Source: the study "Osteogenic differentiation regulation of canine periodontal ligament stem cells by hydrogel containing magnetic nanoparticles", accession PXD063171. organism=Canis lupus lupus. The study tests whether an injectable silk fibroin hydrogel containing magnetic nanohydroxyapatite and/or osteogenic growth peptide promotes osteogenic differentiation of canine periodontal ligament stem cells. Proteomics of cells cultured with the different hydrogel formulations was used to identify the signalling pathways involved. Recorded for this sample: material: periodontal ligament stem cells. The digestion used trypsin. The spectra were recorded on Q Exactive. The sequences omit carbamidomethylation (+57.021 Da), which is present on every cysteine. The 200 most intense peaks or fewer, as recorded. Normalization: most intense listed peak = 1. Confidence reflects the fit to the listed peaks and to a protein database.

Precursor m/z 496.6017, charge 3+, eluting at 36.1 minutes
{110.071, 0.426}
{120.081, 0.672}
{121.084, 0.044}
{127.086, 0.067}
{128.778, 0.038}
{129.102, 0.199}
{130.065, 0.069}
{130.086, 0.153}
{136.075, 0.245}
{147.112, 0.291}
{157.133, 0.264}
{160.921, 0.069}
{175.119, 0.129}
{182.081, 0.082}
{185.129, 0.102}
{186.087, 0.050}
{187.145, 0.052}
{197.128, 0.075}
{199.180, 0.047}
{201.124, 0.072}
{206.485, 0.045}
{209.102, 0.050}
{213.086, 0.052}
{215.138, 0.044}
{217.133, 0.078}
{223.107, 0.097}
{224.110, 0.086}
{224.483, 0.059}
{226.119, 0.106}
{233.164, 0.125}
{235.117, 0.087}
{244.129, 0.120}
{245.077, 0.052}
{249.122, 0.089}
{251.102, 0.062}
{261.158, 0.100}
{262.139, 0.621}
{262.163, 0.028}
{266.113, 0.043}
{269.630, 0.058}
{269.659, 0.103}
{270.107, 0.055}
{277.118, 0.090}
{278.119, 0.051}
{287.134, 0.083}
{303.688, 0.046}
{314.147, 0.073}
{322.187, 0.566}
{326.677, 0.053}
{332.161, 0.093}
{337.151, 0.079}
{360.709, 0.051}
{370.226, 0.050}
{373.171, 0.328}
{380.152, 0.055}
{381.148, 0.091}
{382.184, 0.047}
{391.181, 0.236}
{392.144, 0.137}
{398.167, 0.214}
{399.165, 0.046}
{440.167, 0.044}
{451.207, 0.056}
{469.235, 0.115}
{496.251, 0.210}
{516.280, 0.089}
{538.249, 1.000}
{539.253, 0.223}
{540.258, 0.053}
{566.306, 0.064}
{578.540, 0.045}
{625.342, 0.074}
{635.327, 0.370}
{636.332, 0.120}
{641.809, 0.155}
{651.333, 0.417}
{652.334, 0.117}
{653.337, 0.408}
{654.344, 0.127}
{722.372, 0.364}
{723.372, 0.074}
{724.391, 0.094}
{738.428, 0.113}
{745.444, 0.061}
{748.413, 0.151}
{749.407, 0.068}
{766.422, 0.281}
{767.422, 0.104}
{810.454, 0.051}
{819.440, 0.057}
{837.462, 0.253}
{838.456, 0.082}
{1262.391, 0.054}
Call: LAHPFSLAIFEDK [almost certain]
Molecular formula: C71H106N16O19
Precursor error: +0.8 ppm
Cleavages seen: 10 of 12
Neutral mass: 1486.783 Da
Ions assigned: y1 = 147.112, y2 = 262.139, y3 = 391.181, y4 = 538.249, y4 2+ = 269.630, y5 = 651.333, y6 = 722.372, b2 = 185.129, b3 = 322.187, b5 = 566.306, b6 = 653.337, b7 = 766.422, b8 = 837.462, y1-H2O = 129.102, y1-NH3 = 130.086, y2-H2O = 244.129, y3-H2O = 373.171, b6-H2O = 635.327, b7-H2O = 748.413, b8-H2O = 819.440, a2 = 157.133, a6 = 625.342, a7 = 738.428, internal SL = 201.124, internal AH = 209.102, internal IF-CO = 233.164, internal HP = 235.117, internal ED = 245.077, internal FE-CO = 249.122, internal IF = 261.158, internal FE = 277.118, internal PFS-H2O = 314.147, internal PFS = 332.161, internal HPF = 382.184, internal FED = 392.144, internal PFSLA = 516.280, immonium H = 110.071, immonium F = 120.081, immonium F isotope = 121.084, internal IF isotope = 262.163, y4 isotope = 539.253, y4 2nd isotope = 540.258, b6-H2O isotope = 636.332, y5 isotope = 652.334, b6 isotope = 654.344, y6 isotope = 723.372, b7 isotope = 767.422